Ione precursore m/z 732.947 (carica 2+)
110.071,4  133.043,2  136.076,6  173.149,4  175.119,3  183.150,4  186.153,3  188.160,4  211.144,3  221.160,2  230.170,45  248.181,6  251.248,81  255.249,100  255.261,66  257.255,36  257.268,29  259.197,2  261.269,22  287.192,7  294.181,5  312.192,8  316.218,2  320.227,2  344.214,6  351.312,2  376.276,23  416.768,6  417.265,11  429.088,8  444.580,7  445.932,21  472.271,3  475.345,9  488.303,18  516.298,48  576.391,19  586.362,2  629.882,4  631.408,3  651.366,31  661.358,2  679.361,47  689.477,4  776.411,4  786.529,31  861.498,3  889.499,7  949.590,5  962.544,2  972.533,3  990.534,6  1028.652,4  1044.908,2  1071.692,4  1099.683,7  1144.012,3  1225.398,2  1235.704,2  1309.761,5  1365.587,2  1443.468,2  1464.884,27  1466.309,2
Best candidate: (+229.16)-GGTAYPITVK(+229.16) (confidence 99%)
Calculated monoisotopic mass: 1463.8754 Da
Backbone bonds with an ion: 8 of 9
Source protein: methylcrotonoyl-CoA carboxylase (A0A3Q2ED15)
Residues: 153-162
Taxon: Cyprinodon variegatus
Precursor neutral mass: 1463.879 Da
Order not shown by the fragments: T3-A4
Fragment annotation: 516.298: b4; 679.361: b5; 230.170: intact tag; 786.529: y5; 651.366: a5; 1464.884: parent; 376.276: y1; 576.391: y3; 488.303: a4; 417.265: a3; 475.345: y2; 312.192: int PIT; 889.499: b7; 287.192: b1; 344.214: b2; 136.076: imm. Y; 294.181: int PIT-H2O; 949.590: y6; 776.411: b6; 689.477: y4; 861.498: a7; 972.533: b8-H2O; 259.197: a1; 316.218: a2

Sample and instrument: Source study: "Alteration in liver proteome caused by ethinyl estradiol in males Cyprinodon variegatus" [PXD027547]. Taxonomy: Cyprinodon variegatus. Sample details: run type: fraction series; material: liver; sex: male; TMT mix: 5 ethinyl estradiol 100 ng/L pools and 5 solvent control (DMSO) pools; time: 7 days exposure. Proteins were digested with trypsin. Data acquired on LTQ Orbitrap Elite.